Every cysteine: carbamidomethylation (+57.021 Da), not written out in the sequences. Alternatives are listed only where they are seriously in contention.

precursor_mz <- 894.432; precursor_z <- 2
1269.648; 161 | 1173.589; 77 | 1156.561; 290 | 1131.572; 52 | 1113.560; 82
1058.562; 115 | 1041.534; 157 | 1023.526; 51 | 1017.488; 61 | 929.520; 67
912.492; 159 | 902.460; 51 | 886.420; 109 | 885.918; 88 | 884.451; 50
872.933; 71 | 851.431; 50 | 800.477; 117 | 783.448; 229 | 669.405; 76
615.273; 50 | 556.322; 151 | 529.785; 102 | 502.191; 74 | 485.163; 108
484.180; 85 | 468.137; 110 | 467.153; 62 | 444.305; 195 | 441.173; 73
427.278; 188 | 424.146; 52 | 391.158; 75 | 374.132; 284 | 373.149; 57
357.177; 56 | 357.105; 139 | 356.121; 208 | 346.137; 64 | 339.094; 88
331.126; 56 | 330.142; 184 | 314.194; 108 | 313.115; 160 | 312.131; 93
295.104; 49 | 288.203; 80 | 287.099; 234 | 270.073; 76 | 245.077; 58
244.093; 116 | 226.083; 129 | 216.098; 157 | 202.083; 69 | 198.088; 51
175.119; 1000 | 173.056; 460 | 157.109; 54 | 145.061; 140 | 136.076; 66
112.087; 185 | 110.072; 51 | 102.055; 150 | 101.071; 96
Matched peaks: [(175.12, "y1 +R"), (444.31, "y3 +LR"), (800.48, "y6 +NLE"), (929.52, "y7 +E"), (1058.56, "y8 +E"), (529.79, "y8^2"), (1173.59, "y9 +D"), (173.06, "b1 +(carb)-E"), (287.10, "b2 +N"), (374.13, "b3 +S"), (502.19, "b4 +Q"), (615.27, "b5 +L"), (157.11, "y1-H2O"), (314.19, "y2-NH3"), (427.28, "y3-NH3"), (556.32, "y4-NH3"), (669.41, "y5-NH3"), (783.45, "y6-NH3"), (912.49, "y7-NH3"), (1041.53, "y8-NH3"), (1156.56, "y9-NH3"), (1269.65, "y10-NH3"), (270.07, "b2-NH3"), (356.12, "b3-H2O"), (357.11, "b3-NH3"), (484.18, "b4-H2O"), (485.16, "b4-NH3"), (145.06, "a1"), (346.14, "a3"), (885.92, "p-NH3^2"), (198.09, "int(SQ-H2O)"), (202.08, "int(NS)"), (216.10, "int(SQ)"), (226.08, "int(EN-H2O)"), (244.09, "int(EN)"), (245.08, "int(DE)"), (312.13, "int(NSQ-H2O)"), (330.14, "int(NSQ)"), (357.18, "int(QLD)"), (101.07, "immonium Q"), (102.06, "immonium E"), (112.09, "immonium R-NH3"), (886.42, "p-NH3^2 M+1")]
Shortlist:
  (carb)-ENSQLDEENLELRR (confidence 99%)
Mods: carbamylation on the N-terminus; Monoisotopic mass: 1786.8446 Da; Intensity explained: 82%; Protein match: Girdin (CCDC88A, Q3V6T2); Location: 695-708; Measured neutral mass: 1786.849 Da; Order not fixed by the main ion series: N9-E11, L12-R13

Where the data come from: The sample was prepared from Homo sapiens. The proteins had been digested by trypsin. Fragmented using HCD.